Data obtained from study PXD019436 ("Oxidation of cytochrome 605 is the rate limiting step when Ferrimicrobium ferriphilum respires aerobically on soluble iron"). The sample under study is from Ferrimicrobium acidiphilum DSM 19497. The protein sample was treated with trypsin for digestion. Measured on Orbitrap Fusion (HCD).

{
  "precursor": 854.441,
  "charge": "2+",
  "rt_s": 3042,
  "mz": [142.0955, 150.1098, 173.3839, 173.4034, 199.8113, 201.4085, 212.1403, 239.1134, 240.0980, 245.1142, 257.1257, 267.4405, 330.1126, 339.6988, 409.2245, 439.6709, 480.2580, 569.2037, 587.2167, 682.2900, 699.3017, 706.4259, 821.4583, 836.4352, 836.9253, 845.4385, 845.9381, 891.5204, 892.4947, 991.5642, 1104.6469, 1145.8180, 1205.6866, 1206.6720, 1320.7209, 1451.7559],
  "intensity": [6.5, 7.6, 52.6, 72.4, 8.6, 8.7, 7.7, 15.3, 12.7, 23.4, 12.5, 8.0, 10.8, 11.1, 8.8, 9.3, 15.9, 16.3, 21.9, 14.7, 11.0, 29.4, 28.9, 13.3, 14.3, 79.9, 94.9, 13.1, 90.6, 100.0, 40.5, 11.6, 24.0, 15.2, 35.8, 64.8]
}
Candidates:
  QQMDTLVAN[+0.9840]LLAAYR (confidence 99%)
Mods: deamidation on N9
Chemical formula: C74H122N20O24S
Backbone bonds with an ion: 10 of 14
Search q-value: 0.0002
Protein's organism: Ferrimicrobium acidiphilum
Measured neutral mass: 1706.867 Da
Order taken from the database: A13-R15
Explained peaks:
- 409.2245: y3 +AYR
- 480.2580: y4 +A
- 706.4259: y6 +LL
- 821.4583: y7 +N[+0.9840]
- 892.4947: y8 +A
- 991.5642: y9 +V
- 1104.6469: y10 +L
- 1205.6866: y11 +T
- 1320.7209: y12 +D
- 1451.7559: y13 +M
- 257.1257: b2 +QQ
- 239.1134: b2-H2O
- 240.0980: b2-NH3
- 587.2167: b5-NH3
- 845.4385: prec-H2O++
- 845.9381: prec-NH3++